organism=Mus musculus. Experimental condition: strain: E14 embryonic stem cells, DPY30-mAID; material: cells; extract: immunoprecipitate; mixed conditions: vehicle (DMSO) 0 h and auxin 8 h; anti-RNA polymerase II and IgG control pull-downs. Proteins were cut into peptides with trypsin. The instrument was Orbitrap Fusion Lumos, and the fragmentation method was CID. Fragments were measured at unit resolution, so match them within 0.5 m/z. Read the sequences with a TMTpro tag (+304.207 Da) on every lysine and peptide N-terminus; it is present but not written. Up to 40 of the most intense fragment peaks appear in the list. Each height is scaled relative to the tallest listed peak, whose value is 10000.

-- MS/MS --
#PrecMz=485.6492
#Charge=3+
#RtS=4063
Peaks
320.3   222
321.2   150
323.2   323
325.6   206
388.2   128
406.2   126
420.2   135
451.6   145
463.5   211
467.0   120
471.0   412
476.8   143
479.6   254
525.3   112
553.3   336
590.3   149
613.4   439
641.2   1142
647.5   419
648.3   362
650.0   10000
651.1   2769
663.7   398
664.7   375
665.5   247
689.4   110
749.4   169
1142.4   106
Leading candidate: TFPVVKR
How sure: 99%
Modified residues: only the fixed ones; Calculated monoisotopic mass: 1453.9266 Da; Error: -0.6 ppm; Intensity explained: 76%; Bonds covered: 5 of 6
Matched peaks: 325.6 b3^2 | 406.2 b1 | 479.6 precursor-H2O^3 | 553.3 b2 | 641.2 b6^2 | 650.0 b3 | 651.1 b3 isotope | 749.4 b4